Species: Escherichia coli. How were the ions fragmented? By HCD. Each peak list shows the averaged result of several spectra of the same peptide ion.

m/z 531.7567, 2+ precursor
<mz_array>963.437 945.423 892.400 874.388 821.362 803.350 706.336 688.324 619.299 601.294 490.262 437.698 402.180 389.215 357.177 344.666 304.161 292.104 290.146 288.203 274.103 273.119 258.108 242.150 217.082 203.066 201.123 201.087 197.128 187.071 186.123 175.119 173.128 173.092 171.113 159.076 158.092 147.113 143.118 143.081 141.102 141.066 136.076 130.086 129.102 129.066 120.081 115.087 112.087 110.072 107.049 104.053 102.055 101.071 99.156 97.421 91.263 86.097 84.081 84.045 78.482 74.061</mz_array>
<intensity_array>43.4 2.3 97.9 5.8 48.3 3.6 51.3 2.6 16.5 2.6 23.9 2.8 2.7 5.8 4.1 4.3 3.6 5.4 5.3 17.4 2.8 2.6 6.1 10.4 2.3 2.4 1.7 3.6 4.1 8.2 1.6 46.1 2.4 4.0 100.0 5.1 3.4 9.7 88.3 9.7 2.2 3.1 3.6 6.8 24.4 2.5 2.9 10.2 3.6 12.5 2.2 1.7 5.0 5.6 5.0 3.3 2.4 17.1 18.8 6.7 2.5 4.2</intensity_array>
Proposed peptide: VAADSETVDR
Reliability: 0.99
Matched intensity: 80%; Bond coverage: 9 of 9
Assignments: y1 175.119; y2 290.146; y3 389.215; y4 490.262; y5 619.299; y6 706.336; y7 821.362; y8 892.400; y9 963.437; b2 171.113; b3 242.150; b4 357.177; y1-NH3 158.092; y2-NH3 273.119; y5-H2O 601.294; y6-H2O 688.324; y6-H2O^2+ 344.666; y7-H2O 803.350; y7-H2O^2+ 402.180; y8-H2O 874.388; y8-H2O^2+ 437.698; y9-H2O 945.423; a2 143.118; AA-CO internal 115.087; AA internal 143.081; AD-CO internal 159.076; TV-CO internal 173.128; AD internal 187.071; TV internal 201.123; DS internal 203.066; SE internal 217.082; AAD internal 258.108; ADS internal 274.103; Imm-T 74.061; Imm-E-H2O 84.045; Imm-E 102.055; Imm-R-NH3 112.087